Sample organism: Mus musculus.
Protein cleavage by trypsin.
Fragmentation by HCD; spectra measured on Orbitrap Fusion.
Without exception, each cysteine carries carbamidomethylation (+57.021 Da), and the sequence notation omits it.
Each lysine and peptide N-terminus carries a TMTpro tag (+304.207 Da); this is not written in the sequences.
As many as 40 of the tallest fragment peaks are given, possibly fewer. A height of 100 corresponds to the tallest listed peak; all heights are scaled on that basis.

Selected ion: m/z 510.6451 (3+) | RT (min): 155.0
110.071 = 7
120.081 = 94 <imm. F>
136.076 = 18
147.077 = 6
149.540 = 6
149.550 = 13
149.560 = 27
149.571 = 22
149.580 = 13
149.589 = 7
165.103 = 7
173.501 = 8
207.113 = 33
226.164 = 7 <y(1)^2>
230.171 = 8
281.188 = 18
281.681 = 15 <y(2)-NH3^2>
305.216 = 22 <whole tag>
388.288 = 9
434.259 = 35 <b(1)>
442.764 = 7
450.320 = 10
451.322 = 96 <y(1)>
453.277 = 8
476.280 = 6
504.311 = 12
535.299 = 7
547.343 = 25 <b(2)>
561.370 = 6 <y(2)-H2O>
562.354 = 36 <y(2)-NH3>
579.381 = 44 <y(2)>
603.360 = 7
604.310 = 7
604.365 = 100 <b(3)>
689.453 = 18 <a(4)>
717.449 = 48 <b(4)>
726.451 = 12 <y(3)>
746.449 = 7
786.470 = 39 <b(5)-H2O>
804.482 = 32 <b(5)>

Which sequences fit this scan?
* ELGLSFQK - 99%

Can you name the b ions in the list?
b1, b2, b3, b4 and b5.

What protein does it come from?
Protein PALS1 (Pals1, Q9JLB2), residues 368 to 375.